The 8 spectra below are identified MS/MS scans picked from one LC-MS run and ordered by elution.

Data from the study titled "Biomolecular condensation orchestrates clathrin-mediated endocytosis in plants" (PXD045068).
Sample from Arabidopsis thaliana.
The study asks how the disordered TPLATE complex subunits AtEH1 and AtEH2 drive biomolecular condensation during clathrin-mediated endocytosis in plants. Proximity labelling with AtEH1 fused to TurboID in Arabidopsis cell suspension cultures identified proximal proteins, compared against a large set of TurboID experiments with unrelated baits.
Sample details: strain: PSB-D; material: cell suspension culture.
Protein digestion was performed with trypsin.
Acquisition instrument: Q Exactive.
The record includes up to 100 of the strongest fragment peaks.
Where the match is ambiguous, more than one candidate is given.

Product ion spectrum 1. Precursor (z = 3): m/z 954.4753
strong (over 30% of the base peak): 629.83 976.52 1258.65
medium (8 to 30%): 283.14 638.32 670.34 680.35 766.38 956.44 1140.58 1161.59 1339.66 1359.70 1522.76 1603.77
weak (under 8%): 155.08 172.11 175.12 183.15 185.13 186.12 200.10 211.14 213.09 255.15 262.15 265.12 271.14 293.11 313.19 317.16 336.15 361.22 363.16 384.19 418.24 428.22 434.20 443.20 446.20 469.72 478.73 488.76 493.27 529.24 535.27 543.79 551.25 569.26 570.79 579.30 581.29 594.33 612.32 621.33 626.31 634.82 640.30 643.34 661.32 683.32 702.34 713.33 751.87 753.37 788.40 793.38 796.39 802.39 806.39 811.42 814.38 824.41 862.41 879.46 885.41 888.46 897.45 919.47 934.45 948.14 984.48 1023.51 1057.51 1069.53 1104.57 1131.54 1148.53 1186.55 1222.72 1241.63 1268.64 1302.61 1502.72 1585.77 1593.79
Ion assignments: {"175.12": "y1", "262.15": "y2", "361.22": "y3", "418.24": "y4", "581.29": "y5", "638.32": "y6", "766.38": "y7", "879.46": "y8", "976.52": "y9", "488.76": "y9^2+", "1104.57": "y10", "1161.59": "y11", "1258.65": "y12", "629.83": "y12^2+", "1359.70": "y13", "680.35": "y13^2+", "1522.76": "y14", "1593.79": "y15", "317.16": "b3", "529.24": "b5", "713.33": "b7", "814.38": "b8", "885.41": "b9", "443.20": "b9^2+", "956.44": "b10", "478.73": "b10^2+", "1069.53": "b11", "535.27": "b11^2+", "1140.58": "b12", "570.79": "b12^2+", "1268.64": "b13", "634.82": "b13^2+", "1339.66": "b14", "670.34": "b14^2+", "1502.72": "b15", "751.87": "b15^2+", "1603.77": "b16", "802.39": "b16^2+", "172.11": "y3-H2O^2+", "543.79": "y10-H2O^2+", "1241.63": "y12-NH3", "621.33": "y12-NH3^2+", "753.37": "y14-NH3^2+", "788.40": "y15-H2O^2+", "434.20": "b9-H2O^2+", "469.72": "b10-H2O^2+", "661.32": "b14-H2O^2+", "1585.77": "b16-H2O", "793.38": "b16-H2O^2+", "934.45": "b19-H2O^2+", "155.08": "int. PG", "183.15": "int. PI-CO", "185.13": "int. AL", "186.12": "int. GK", "200.10": "int. AQ", "211.14": "int. PI", "213.09": "int. PD", "265.12": "int. YT", "271.14": "int. AQA", "283.14": "int. PGQ", "313.19": "int. LAQ", "336.15": "int. AYT", "363.16": "int. QAY", "384.19": "int. TPGQ", "428.22": "int. PSTAA", "493.27": "int. PGQPI", "569.26": "int. PDPSTA"}
Suggested sequence: MGKPDPSTAALAQAYTPGQPIQGYGVSR
ID confidence: 0.99
Alternatives: nothing close
Precursor error: -4.8 ppm
Residues the ladder does not order: M1-K3, P4-D5, P6-S7

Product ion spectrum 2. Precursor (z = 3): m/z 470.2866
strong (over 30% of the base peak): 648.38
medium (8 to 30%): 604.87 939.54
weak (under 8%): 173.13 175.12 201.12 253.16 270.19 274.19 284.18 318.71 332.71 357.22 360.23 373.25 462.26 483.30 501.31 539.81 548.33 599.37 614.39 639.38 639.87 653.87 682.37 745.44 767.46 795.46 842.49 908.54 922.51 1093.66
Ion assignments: {"175.12": "y1", "274.19": "y2", "373.25": "y3", "501.31": "y4", "614.39": "y5", "745.44": "y6", "842.49": "y7", "939.54": "y8", "548.33": "y9^2+", "604.87": "y10^2+", "648.38": "y11^2+", "201.12": "b2", "284.18": "b5^2+", "332.71": "b6^2+", "795.46": "b7", "908.54": "b8", "483.30": "y4-H2O", "922.51": "y8-NH3", "539.81": "y9-NH3^2+", "639.38": "y11-H2O^2+", "639.87": "y11-NH3^2+", "173.13": "a2", "767.46": "a7", "270.19": "int. LR", "357.22": "int. SLR"}
Suggested sequence: ISLRPPMLQVVR
ID confidence: 0.99
Alternatives: nothing close
Precursor error: -0.3 ppm
Residues the ladder does not order: none

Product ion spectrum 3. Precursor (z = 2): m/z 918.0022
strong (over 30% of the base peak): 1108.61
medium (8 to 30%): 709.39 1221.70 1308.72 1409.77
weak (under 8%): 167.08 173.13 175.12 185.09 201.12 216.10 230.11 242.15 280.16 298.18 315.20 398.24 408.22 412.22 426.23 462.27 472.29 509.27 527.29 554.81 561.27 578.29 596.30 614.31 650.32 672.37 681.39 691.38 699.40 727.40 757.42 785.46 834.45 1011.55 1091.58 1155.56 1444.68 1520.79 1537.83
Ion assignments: {"175.12": "y1", "672.37": "y6", "785.46": "y7", "1011.55": "y9", "1108.61": "y10", "554.81": "y10^2+", "1221.70": "y11", "1308.72": "y12", "1409.77": "y13", "1537.83": "y14", "185.09": "b2", "298.18": "b3", "426.23": "b4", "527.29": "b5", "614.31": "b6", "727.40": "b7", "1091.58": "y10-NH3", "1520.79": "y14-NH3", "167.08": "b2-H2O", "280.16": "b3-H2O", "408.22": "b4-H2O", "509.27": "b5-H2O", "596.30": "b6-H2O", "709.39": "b7-H2O", "398.24": "a4", "699.40": "a7", "173.13": "int. SL-CO", "201.12": "int. SL", "230.11": "int. QT", "242.15": "int. LQ"}
Suggested sequence: PSLQTSLPPELANNVVR
ID confidence: 0.99
Alternatives: nothing close
Precursor error: -2.7 ppm
Residues the ladder does not order: P1-S2, P9-E10, A12-V16

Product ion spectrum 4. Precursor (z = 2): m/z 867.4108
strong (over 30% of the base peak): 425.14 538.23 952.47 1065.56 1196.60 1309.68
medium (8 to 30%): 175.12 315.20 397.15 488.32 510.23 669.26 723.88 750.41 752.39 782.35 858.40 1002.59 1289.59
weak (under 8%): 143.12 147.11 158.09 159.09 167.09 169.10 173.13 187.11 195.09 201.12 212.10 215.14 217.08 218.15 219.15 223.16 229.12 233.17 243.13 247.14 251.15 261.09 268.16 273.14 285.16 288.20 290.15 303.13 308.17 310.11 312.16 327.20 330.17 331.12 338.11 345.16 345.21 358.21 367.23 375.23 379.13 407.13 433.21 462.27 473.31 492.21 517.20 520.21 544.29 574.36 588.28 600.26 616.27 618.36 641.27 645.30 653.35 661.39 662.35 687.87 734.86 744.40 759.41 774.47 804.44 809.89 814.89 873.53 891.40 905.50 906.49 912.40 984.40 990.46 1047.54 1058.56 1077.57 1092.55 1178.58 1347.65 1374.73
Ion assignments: {"175.12": "y1", "288.20": "y2", "375.23": "y3", "488.32": "y4", "750.41": "y6", "952.47": "y8", "1065.56": "y9", "1196.60": "y10", "1309.68": "y11", "723.88": "y12^2+", "752.39": "y13^2+", "809.89": "y14^2+", "425.14": "b4", "538.23": "b5", "669.26": "b6", "782.35": "b7", "984.40": "b9", "158.09": "y1-NH3", "358.21": "y3-NH3", "1047.54": "y9-H2O", "1178.58": "y10-H2O", "407.13": "b4-H2O", "520.21": "b5-H2O", "397.15": "a4", "510.23": "a5", "641.27": "a6", "858.40": "precursor-H2O^2+", "167.09": "int. GH-CO", "173.13": "int. LS-CO", "195.09": "int. GH", "201.12": "int. LS", "223.16": "int. HI-CO", "229.12": "int. DL", "251.15": "int. HI", "308.17": "int. GHI", "310.11": "int. DGH"}
Suggested sequence: DDGHIMLSDFDLSLR
ID confidence: 0.99
Alternatives: nothing close
Precursor error: -1.1 ppm
Residues the ladder does not order: S8-D9, F10-D11
Probable co-eluting peptide: LESLPAMVGGVWSDDR (2+), giving b2 243.13, y2 290.15, b3 330.17, y8 891.40, y9 990.46, y12 1289.59

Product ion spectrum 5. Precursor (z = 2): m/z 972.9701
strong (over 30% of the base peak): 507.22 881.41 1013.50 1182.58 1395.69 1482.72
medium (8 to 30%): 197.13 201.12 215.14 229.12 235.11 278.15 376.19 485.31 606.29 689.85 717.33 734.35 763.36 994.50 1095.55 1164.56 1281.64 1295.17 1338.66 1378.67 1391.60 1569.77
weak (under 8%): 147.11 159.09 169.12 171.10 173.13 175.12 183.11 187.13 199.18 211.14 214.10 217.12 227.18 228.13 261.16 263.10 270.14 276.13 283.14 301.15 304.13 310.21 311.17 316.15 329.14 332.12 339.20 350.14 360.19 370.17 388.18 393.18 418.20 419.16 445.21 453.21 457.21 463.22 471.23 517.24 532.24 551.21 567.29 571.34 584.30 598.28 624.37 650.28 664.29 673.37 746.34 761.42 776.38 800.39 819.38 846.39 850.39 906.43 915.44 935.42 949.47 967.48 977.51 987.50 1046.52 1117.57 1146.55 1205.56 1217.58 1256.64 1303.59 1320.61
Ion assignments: {"147.11": "y1", "278.15": "y2", "393.18": "y3", "507.22": "y4", "606.29": "y5", "734.35": "y6", "881.41": "y7", "994.50": "y8", "1095.55": "y9", "1182.58": "y10", "1281.64": "y11", "1338.66": "y12", "1395.69": "y13", "1482.72": "y14", "1569.77": "y15", "229.12": "b2", "376.19": "b3", "463.22": "b4", "664.29": "b7", "763.36": "b8", "850.39": "b9", "1164.56": "y10-H2O", "1378.67": "y13-NH3", "776.38": "y15-H2O^2+", "445.21": "b4-H2O", "532.24": "b5-H2O", "1046.52": "b11-H2O", "201.12": "a2", "197.13": "int. TI-H2O", "215.14": "int. TI", "228.13": "int. QV", "235.11": "int. FS", "261.16": "int. IF", "263.10": "int. DF", "276.13": "int. FQ", "301.15": "int. SGGV", "329.14": "int. VND", "332.12": "int. DFS-H2O", "350.14": "int. DFS", "457.21": "int. QVND"}
Suggested sequence: LDFSSGGVSTIFQVNDMK
ID confidence: 0.99
Alternatives: nothing close
Precursor error: -2.2 ppm
Residues the ladder does not order: L1-D2

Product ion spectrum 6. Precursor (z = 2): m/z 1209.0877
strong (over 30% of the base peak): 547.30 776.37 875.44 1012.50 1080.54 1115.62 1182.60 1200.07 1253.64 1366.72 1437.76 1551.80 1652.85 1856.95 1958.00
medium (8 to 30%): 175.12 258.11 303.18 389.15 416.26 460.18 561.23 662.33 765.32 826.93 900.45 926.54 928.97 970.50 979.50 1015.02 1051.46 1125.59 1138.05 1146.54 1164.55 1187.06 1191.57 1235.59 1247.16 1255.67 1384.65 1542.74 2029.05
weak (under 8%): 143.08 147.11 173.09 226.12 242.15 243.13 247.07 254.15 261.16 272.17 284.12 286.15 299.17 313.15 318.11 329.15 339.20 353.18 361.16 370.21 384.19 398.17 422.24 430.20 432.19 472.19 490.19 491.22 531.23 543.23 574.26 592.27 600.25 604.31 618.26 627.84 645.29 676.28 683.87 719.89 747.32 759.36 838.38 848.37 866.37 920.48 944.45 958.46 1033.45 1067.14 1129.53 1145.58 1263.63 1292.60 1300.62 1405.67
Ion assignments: {"175.12": "y1", "303.18": "y2", "416.26": "y3", "547.30": "y4", "662.33": "y5", "776.37": "y6", "875.44": "y7", "1012.50": "y8", "1125.59": "y9", "1182.60": "y10", "1253.64": "y11", "1366.72": "y12", "683.87": "y12^2+", "1437.76": "y13", "1551.80": "y14", "1652.85": "y15", "826.93": "y15^2+", "900.45": "y16^2+", "1856.95": "y17", "928.97": "y17^2+", "1958.00": "y18", "979.50": "y18^2+", "2029.05": "y19", "1015.02": "y19^2+", "1080.54": "y20^2+", "1138.05": "y21^2+", "143.08": "b2", "258.11": "b3", "389.15": "b4", "460.18": "b5", "561.23": "b6", "618.26": "b7", "765.32": "b8", "866.37": "b9", "1051.46": "b11", "1164.55": "b12", "1292.60": "b14", "1405.67": "b15", "1542.74": "b16", "286.15": "y2-NH3", "920.48": "y17-NH3^2+", "970.50": "y18-H2O^2+", "1129.53": "y21-NH3^2+", "543.23": "b6-H2O", "600.25": "b7-H2O", "747.32": "b8-H2O", "848.37": "b9-H2O", "1033.45": "b11-H2O", "361.16": "a4", "432.19": "a5", "1200.07": "precursor-H2O^2+", "173.09": "int. AT", "242.15": "int. IQ", "247.07": "int. DM", "299.17": "int. NAL", "318.11": "int. ADM", "329.15": "int. VND", "370.21": "int. NALA"}
Suggested sequence: AADMATGFTNALAGLHVNDMIQR
ID confidence: 0.99
Alternatives: nothing close
Precursor error: -0.8 ppm
Residues the ladder does not order: none

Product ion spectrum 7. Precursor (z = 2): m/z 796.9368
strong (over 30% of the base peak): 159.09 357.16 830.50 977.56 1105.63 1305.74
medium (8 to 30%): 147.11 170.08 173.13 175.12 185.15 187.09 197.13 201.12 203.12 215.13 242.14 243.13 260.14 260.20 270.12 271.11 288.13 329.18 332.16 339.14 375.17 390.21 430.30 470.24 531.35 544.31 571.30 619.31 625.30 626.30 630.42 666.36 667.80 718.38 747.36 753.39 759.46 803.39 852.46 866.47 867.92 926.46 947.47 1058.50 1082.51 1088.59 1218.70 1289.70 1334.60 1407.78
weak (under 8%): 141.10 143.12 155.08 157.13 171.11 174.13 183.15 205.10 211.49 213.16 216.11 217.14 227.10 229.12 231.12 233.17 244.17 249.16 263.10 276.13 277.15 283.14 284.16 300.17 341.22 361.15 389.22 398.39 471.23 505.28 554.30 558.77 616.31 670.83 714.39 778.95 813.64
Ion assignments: {"147.11": "y1", "260.20": "y2", "430.30": "y4", "531.35": "y5", "630.42": "y6", "759.46": "y7", "830.50": "y8", "977.56": "y9", "1105.63": "y10", "1218.70": "y11", "1305.74": "y12", "288.13": "b2", "375.17": "b3", "616.31": "b5", "1088.59": "y10-NH3", "544.31": "y10-H2O^2+", "270.12": "b2-H2O", "357.16": "b3-H2O", "470.24": "b4-H2O", "260.14": "a2", "143.12": "int. AV-CO", "171.11": "int. AV", "173.13": "int. SL-CO", "201.12": "int. SL", "213.16": "int. VL", "229.12": "int. EV", "276.13": "int. QF", "329.18": "int. SLQ", "389.22": "int. LQF", "159.09": "immonium W"}
Suggested sequence: WTSLQFAEVTAVLK
ID confidence: 0.99
Alternatives: nothing close
Precursor error: -1.2 ppm
Residues the ladder does not order: W1-T2, A11-V12

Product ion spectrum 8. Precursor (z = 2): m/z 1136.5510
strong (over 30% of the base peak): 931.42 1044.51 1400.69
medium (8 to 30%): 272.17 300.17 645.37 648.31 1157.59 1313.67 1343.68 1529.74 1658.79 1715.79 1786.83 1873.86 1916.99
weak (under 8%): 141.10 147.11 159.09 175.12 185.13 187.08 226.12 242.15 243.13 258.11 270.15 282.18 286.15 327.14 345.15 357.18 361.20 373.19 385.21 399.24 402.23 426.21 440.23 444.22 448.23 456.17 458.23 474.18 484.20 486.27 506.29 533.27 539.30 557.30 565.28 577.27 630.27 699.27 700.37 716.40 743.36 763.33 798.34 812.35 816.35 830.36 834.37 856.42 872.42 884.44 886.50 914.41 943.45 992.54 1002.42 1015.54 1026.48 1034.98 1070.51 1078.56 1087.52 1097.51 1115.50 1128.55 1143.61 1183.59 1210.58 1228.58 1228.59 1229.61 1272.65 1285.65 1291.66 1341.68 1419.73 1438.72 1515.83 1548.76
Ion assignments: {"175.12": "y1", "361.20": "y2", "448.23": "y3", "577.27": "y4", "648.31": "y5", "763.33": "y6", "834.37": "y7", "931.42": "y8", "1044.51": "y9", "1157.59": "y10", "1343.68": "y11", "1400.69": "y12", "1529.74": "y13", "1658.79": "y14", "1715.79": "y15", "1786.83": "y16", "1873.86": "y17", "300.17": "b2", "399.24": "b3", "486.27": "b4", "557.30": "b5", "743.36": "b7", "872.42": "b8", "1115.50": "b10", "1228.59": "b11", "1341.68": "b12", "1438.72": "b13", "539.30": "b5-H2O", "1097.51": "b10-H2O", "1210.58": "b11-H2O", "272.17": "a2", "258.11": "int. AGE", "282.18": "int. LPA", "286.15": "int. WV", "444.22": "int. WVSA", "484.20": "int. PADAE", "159.09": "immonium W"}
Suggested sequence: IWVSAGEEGWLLPADAESWR
ID confidence: 0.99
Alternatives: nothing close
Precursor error: -3.8 ppm
Residues the ladder does not order: I1-W2